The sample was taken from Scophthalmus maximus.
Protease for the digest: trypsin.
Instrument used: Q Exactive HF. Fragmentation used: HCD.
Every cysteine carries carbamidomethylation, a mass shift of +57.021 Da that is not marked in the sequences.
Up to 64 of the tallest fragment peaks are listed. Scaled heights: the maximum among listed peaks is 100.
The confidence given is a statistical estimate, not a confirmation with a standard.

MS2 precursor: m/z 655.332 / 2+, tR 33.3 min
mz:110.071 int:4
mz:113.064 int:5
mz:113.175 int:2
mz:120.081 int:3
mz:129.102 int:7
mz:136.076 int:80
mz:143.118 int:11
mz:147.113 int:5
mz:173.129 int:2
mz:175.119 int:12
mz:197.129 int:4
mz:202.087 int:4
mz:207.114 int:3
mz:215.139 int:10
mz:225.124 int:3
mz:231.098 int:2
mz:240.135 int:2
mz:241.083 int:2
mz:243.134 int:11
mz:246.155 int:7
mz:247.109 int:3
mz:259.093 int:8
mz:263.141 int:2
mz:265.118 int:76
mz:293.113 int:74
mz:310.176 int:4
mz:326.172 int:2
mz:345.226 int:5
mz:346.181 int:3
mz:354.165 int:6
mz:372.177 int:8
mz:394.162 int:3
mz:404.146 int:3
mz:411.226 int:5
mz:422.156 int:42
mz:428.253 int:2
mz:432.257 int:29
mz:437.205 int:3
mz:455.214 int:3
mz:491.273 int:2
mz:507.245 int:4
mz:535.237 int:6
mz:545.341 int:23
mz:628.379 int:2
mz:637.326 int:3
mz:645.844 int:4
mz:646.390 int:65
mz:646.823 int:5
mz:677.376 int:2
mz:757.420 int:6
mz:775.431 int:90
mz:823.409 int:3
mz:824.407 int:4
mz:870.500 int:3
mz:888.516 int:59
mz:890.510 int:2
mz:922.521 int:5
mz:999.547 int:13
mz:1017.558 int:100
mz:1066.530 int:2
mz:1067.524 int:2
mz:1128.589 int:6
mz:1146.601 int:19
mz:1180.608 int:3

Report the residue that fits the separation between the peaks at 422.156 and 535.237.
Between the peaks lies a gap of 113.081, matching leucine or isoleucine (L/I), for which the residue mass is 113.084.

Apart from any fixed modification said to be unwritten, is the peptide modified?
No, none to report.

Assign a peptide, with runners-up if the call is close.
YEELETLSVAR
How sure: confident, 99%
Not ruled out: nothing close

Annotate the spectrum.
136.076 [imm. Y] | 175.119 [y1+] | 197.129 [TL-H2O internal] | 215.139 [TL internal] | 225.124 [EL-H2O internal] | 231.098 [ET internal] | 241.083 [EE-H2O internal] | 243.134 [EL internal] | 246.155 [y2+] | 259.093 [EE internal] | 265.118 [a2+] | 293.113 [b2+] | 345.226 [y3+] | 354.165 [EEL-H2O internal] | 372.177 [EEL internal] | 394.162 [a3+] | 404.146 [b3-H2O+] | 422.156 [b3+] | 432.257 [y4+] | 507.245 [a4+] | 535.237 [b4+] | 545.341 [y5+] | 628.379 [y6-H2O+] | 646.390 [y6+] | 646.823 [parent-NH3++] | 757.420 [y7-H2O+] | 775.431 [y7+] | 870.500 [y8-H2O+] | 888.516 [y8+] | 999.547 [y9-H2O+] | 1017.558 [y9+] | 1128.589 [y10-H2O+] | 1146.601 [y10+]

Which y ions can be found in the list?
y1, y2, y3, y4, y5, y6, y7, y8, y9 and y10.

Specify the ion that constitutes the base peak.
The signal at m/z 1017.558 is annotated y9+: the last 9 residues (ELETLSVAR), charge 1+.

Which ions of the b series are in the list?
b2, b3 and b4.